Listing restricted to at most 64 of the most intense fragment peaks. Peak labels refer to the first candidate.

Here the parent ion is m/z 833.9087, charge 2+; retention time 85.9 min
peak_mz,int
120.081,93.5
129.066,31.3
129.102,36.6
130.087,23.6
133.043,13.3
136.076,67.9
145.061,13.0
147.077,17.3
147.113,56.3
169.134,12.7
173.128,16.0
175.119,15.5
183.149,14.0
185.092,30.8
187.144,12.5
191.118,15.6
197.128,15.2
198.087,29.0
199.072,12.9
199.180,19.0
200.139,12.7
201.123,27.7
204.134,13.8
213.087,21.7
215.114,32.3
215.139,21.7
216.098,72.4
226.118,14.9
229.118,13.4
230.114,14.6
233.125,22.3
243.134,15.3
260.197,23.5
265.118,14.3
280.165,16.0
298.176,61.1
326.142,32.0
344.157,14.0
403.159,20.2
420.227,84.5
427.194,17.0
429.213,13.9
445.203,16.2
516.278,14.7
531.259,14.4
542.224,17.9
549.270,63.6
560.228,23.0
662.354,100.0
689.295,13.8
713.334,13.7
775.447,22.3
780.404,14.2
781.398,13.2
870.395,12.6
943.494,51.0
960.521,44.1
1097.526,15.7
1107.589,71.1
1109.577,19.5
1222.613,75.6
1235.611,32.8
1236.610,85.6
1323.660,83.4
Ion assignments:
y1: 147.113
y2: 260.197
y3: 420.227
y4: 549.270
y5: 662.354
y8: 960.521
y9: 1107.589
y10: 1222.613
y11: 1323.660
b2: 129.066
b3: 216.098
b4: 344.157
b5: 445.203
b6: 560.228
y1-H2O: 129.102
y1-NH3: 130.087
y4-H2O: 531.259
y8-NH3: 943.494
b3-H2O: 198.087
b4-H2O: 326.142
b5-H2O: 427.194
b6-H2O: 542.224
b7-H2O: 689.295
internal-GS: 145.061
internal-LE-CO: 215.139
internal-QT: 230.114
internal-LE: 243.134
Imm-F: 120.081
Imm-C(cam): 133.043
Shortlist:
1. AGSQTDFQGILEC(+57.02)IK	confident
Elemental formula: C71H115N19O25S
Bonds covered: 11 of 14
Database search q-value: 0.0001
Source protein: Uncharacterized protein (GL50803_009099, A8B978)
Position in protein: 36-50
Order not shown by the fragments: A1-G2, Q8-I10

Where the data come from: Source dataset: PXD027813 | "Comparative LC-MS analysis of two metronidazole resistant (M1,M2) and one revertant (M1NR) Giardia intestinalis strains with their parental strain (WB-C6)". Sample source (organism): Giardia lamblia ATCC 50803. Conditions of this sample: material: trophozoite cells; medium: TYI-S-33; strain: WB-C6; genotype: parental, metronidazole sensitive. The proteins had been digested by trypsin. Setup: Q Exactive Plus, HCD.